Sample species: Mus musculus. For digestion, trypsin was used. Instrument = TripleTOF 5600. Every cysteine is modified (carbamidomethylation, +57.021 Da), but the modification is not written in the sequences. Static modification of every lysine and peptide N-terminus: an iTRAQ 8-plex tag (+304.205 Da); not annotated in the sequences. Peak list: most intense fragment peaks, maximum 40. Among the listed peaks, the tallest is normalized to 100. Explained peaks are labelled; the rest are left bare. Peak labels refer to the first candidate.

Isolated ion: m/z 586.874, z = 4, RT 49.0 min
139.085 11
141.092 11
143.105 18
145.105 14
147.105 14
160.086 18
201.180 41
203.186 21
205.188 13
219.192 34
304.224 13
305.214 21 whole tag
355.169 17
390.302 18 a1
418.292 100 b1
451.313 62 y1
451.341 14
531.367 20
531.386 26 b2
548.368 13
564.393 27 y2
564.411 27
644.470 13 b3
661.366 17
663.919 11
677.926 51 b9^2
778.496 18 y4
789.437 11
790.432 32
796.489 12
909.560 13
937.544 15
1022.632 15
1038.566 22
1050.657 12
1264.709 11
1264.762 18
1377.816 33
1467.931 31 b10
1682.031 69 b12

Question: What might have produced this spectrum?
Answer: ILISLRPQELVDVIK - almost certain, 99%

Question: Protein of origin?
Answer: Inositol 1,4,5-trisphosphate-gated calcium channel ITPR3 (Itpr3, P70227), residues 2015 to 2029.

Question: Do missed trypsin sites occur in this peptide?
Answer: No, none.

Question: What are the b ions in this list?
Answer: b1, b2, b3, b9, b10 and b12.